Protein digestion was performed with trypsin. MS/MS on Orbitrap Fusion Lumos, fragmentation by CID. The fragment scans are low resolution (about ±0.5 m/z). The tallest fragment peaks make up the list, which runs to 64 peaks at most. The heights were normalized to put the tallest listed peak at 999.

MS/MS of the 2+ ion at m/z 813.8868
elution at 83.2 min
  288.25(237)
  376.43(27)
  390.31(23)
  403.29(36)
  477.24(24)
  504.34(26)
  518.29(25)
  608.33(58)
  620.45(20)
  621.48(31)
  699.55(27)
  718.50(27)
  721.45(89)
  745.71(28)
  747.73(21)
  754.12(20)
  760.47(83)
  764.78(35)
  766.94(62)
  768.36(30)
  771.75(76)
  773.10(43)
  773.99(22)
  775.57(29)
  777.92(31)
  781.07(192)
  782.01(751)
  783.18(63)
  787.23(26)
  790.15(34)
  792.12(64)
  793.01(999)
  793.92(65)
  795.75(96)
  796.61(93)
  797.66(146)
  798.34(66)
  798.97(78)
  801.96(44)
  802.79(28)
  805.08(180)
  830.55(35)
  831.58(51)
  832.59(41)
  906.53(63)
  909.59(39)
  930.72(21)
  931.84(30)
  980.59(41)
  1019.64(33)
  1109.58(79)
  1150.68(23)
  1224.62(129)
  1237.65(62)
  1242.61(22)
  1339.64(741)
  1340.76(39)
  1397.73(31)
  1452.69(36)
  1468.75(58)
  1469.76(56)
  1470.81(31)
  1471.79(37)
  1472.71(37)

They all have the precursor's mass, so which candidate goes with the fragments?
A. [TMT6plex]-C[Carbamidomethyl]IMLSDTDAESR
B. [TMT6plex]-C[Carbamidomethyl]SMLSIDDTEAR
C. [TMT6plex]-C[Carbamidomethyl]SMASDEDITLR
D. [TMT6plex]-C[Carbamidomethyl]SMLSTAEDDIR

Pick D, [TMT6plex]-C[Carbamidomethyl]SMLSTAEDDIR. The matched b and y ions number 5 for A, 9 for B, 9 for C and 18 for D.

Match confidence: almost certain, 99%
Annotated peaks: y2 288.25; b1 390.31; y3 403.29; b2 477.24; y4 518.29; b3 608.33; y6 718.50; b4 721.45; precursor-18^2 805.08; y8 906.53; b6 909.59; b7 980.59; y9 1019.64; b8 1109.58; y10 1150.68; b9 1224.62; y11 1237.65; b10 1339.64; b10 13C 1340.76; b11 1452.69